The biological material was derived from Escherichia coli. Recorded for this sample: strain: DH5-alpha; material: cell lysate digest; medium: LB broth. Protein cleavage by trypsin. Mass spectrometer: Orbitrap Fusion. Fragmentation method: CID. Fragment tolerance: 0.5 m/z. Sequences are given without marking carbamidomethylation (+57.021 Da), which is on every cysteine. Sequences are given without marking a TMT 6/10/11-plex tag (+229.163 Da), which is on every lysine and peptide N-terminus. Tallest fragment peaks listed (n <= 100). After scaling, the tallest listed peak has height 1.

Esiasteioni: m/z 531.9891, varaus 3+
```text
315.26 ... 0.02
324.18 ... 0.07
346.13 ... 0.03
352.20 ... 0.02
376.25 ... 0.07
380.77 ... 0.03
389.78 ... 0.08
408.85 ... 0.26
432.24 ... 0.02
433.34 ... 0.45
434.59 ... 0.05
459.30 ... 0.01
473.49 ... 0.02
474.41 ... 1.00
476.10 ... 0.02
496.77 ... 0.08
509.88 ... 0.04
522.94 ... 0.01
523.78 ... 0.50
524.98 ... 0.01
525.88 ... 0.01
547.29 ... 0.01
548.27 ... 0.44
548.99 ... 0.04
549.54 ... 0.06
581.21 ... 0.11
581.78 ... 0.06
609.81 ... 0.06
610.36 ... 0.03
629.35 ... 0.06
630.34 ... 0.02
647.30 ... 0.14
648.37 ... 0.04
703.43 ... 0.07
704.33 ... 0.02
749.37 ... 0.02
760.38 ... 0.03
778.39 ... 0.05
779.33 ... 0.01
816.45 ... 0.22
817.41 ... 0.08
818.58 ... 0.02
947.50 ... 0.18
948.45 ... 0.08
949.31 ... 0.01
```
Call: FVNILMVDGK
Reliability: 0.99
Other possibilities: none
Molecular formula: C68[13C]8H126N14[15N]2O18S
Error: +5.6 ppm
Cleavages seen: 6 of 9
Organism: Escherichia coli
Order not fixed by the main ion series: F1-I4
Peak assignments:
b6^2+	474.41
b7^2+	523.78
y2	433.34
y3	548.27
b5^2+	408.85
b5	816.45
b6	947.50
y4	647.30
b8^2+	581.21
b6 isotope	948.45
b5 isotope	817.41
y5^2+	389.78
b4	703.43
y4^2+	324.18
y1	376.25
y4-H2O	629.35
y5	778.39
y4 isotope	648.37
y5-H2O^2+	380.77
y5-H2O	760.38
b4 isotope	704.33
y4-H2O isotope	630.34
y5 isotope	779.33